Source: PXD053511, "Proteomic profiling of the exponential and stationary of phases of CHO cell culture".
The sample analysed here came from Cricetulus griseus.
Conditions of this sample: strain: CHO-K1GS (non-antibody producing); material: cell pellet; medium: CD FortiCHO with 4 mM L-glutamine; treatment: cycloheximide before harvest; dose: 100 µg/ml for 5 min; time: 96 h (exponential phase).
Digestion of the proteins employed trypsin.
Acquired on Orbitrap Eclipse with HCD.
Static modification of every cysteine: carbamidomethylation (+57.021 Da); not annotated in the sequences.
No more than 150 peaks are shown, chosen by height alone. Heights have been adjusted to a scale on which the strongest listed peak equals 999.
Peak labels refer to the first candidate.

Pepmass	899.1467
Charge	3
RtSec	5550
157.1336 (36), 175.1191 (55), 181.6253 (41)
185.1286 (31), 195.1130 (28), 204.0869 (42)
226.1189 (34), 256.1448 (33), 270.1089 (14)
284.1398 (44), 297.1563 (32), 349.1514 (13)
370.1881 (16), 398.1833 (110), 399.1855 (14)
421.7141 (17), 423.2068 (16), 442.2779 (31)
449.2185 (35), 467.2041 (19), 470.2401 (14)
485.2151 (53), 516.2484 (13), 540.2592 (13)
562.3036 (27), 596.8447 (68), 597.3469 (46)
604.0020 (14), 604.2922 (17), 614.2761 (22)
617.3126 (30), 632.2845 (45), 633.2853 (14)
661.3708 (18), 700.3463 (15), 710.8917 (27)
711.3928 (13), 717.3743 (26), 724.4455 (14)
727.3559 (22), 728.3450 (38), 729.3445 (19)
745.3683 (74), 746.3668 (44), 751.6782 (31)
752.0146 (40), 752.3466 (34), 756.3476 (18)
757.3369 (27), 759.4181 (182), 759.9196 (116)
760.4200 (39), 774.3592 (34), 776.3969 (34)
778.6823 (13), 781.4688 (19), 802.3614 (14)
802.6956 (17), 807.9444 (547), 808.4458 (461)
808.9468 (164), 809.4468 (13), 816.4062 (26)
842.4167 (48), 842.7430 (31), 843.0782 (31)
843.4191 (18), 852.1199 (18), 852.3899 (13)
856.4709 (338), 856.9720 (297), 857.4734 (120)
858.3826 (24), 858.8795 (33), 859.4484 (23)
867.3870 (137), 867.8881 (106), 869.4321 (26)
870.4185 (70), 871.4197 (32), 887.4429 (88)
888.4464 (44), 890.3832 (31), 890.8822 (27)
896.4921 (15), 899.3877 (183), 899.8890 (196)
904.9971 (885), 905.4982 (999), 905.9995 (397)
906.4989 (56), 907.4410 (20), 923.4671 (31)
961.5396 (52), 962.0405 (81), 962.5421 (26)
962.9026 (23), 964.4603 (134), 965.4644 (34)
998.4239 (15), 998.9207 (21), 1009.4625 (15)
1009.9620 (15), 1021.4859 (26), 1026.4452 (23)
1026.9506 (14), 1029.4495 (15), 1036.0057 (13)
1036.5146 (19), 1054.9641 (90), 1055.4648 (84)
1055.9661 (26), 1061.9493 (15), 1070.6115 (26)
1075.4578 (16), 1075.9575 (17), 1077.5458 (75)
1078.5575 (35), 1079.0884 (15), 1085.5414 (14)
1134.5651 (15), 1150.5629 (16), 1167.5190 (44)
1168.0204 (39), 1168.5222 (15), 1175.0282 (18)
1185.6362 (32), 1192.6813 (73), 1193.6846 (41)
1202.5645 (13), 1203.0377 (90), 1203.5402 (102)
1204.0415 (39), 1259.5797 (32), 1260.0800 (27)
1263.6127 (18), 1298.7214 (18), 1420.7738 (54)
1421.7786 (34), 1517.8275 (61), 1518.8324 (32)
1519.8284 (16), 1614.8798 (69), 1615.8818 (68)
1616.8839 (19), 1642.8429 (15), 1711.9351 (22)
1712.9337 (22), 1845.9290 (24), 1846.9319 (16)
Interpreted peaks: y1 at 175.1191; y4 at 442.2779; y7 at 724.4455; y8 at 781.4688; y13 at 1192.6813; y13^2+ at 596.8447; y15 at 1420.7738; y15^2+ at 710.8917; y16 at 1517.8275; y16^2+ at 759.4181; y17 at 1614.8798; y17^2+ at 807.9444; y18 at 1711.9351; y18^2+ at 856.4709; y19^2+ at 904.9971; y20^2+ at 961.5396; b5 at 540.2592; b7 at 774.3592; b8 at 887.4429; y19-NH3^2+ at 896.4921; b7-H2O at 756.3476; b7-NH3 at 757.3369; b8-H2O at 869.4321; b8-NH3 at 870.4185; a7 at 746.3668; a8 at 859.4484; int PP at 195.1130; int PW-CO at 256.1448; int PW at 284.1398; int NSF at 349.1514; int PWN at 398.1833; int PPPM at 423.2068; int PWNS at 485.2151; int PPPPPM at 617.3126; int PWNSF at 632.2845; int PWNSFL at 745.3683; int PWN isotope at 399.1855; y13^2+ isotope at 597.3469; int PWNSF isotope at 633.2853; y15^2+ isotope at 711.3928; y16^2+ isotope at 759.9196; y16^2+ 2nd isotope at 760.4200; y17^2+ isotope at 808.4458; y17^2+ 2nd isotope at 808.9468; y17^2+ 3rd isotope at 809.4468; y18^2+ isotope at 856.9720; y18^2+ 2nd isotope at 857.4734; b8-NH3 isotope at 871.4197; b8 isotope at 888.4464; y19^2+ isotope at 905.4982; y19^2+ 2nd isotope at 905.9995; y19^2+ 3rd isotope at 906.4989; y20^2+ isotope at 962.0405; y20^2+ 2nd isotope at 962.5421; y13 isotope at 1193.6846; y15 isotope at 1421.7786; y16 isotope at 1518.8324; y16 2nd isotope at 1519.8284; y17 isotope at 1615.8818; y17 2nd isotope at 1616.8839; y18 isotope at 1712.9337
Best match: AAPWNSFLPPPPPMPGSGLGPGKPGLR (confidence 90%)
Modified residues: none; Formula: C126H191N33O31S; Bond coverage: 12 of 26; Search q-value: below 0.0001; Observed mass: 2694.418 Da